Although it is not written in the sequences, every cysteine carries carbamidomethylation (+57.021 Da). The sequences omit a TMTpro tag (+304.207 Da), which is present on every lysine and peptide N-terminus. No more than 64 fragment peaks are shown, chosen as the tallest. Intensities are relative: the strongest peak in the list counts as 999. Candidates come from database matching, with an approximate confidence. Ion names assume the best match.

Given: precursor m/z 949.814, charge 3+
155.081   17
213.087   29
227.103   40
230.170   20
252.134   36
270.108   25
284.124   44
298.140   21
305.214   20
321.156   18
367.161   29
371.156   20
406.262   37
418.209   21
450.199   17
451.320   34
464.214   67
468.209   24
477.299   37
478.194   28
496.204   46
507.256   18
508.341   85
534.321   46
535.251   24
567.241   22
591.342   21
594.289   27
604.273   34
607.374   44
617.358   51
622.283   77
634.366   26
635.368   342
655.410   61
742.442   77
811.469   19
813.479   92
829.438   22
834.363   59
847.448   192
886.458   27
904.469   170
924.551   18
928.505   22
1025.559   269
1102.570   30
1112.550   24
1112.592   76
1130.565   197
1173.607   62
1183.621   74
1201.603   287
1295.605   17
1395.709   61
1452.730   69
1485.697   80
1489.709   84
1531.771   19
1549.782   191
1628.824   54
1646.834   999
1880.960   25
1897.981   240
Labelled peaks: 451.320 y1 +K, 508.341 y2 +G, 655.410 y3 +F, 742.442 y4 +S, 813.479 y5 +A, 928.505 y6 +D, 1025.559 y7 +P, 1112.592 y8 +S, 1183.621 y9 +A, 1646.834 y14, 406.262 b1 +T, 477.299 b2 +A, 534.321 b3 +G, 635.368 b4 +T, 847.448 b6 +PD, 904.469 b7 +G, 1130.565 b9 +PE, 1201.603 b10 +A, 1395.709 b12 +PP, 1452.730 b13 +G, 1549.782 b14 +P, 1628.824 y14-H2O, 617.358 b4-H2O, 829.438 b6-H2O, 886.458 b7-H2O, 1112.550 b9-H2O, 1531.771 b14-H2O, 607.374 a4, 1102.570 a9, 1173.607 a10, 155.081 GP internal, 213.087 PD internal, 227.103 PE internal, 252.134 PPG internal, 270.108 PDG internal, 284.124 GPE internal, 298.140 PEA internal, 367.161 PDGP internal, 371.156 GTPD internal, 464.214 PPGPD internal, 468.209 PDASP internal, 496.204 PDGPE internal, 535.251 PPGPDA internal, 567.241 PDGPEA internal, 305.214 intact tag
Interpretation: TAGTPDGPEAPPGPDASPDASFGK [0.99]
PTMs: only the fixed ones
Formula: C112[13C]14H193N27[15N]4O43
Monoisotopic mass: 2846.4220 Da
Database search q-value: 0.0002
Protein match: Membrane-associated phosphatidylinositol transfer protein 1 (Pitpnm1, Q5U2N3)
Location: 284-307
Species: Rattus norvegicus

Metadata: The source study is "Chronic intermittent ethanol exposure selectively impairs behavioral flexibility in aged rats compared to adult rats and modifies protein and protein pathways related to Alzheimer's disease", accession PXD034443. Taxon: Rattus norvegicus. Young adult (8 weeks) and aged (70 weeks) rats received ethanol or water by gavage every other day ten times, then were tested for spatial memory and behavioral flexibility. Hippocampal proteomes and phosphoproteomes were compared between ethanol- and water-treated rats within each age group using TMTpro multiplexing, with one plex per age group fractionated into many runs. Recorded for this sample: material: hippocampus; time: aged (70 weeks old at start); tmt mix: ethanol gavage and water gavage rats; fraction: 14. Digestion protease: trypsin. The spectra were recorded on Q Exactive HF.